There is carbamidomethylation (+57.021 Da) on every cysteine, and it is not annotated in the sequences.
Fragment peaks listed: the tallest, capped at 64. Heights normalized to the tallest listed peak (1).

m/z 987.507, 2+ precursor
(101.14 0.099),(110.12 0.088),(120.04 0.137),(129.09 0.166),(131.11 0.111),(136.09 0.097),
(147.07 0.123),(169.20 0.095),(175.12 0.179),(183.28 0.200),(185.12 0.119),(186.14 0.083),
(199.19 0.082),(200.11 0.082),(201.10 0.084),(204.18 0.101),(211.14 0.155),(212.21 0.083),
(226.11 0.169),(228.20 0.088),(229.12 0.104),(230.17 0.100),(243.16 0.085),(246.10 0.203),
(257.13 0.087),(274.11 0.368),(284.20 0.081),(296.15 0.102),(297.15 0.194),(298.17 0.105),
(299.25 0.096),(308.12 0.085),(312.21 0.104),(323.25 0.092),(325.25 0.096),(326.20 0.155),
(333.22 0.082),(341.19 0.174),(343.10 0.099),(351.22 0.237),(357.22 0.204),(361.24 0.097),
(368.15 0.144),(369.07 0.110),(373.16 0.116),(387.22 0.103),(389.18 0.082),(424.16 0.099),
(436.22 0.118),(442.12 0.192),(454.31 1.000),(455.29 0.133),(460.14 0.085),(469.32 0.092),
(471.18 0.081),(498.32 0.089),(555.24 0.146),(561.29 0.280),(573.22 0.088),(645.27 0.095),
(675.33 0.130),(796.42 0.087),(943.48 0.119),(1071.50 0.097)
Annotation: 110.12 -> imm H, 129.09 -> y1-H2O, 136.09 -> imm Y, 147.07 -> y1, 185.12 -> a2, 204.18 -> y2, 323.25 -> y3-H2O or b3-H2O, 341.19 -> b3 or y3, 436.22 -> b4-H2O, 454.31 -> y4, 455.29 -> y4 M+1, 796.42 -> y8
Rank 1: [-17.0265]-QTQLYTEMVTTGAIIHGK
Confidence: 90%
Modifications: cyclisation to pyroglutamate on the N-terminus
Theoretical neutral mass: 1972.9928 Da
Matched intensity: 26%
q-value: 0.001
Order not shown by the fragments: Q1-T10, T11-I14, I15-H16

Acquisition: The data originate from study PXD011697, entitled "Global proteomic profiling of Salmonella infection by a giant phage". The sample was taken from Salmonella phage SPN3US. Experimental condition: material: cells; medium: M9CA medium with glucose. enzyme=trypsin. Spectrometer: Orbitrap Fusion Lumos. Expect fragment mass errors of up to 0.5 m/z.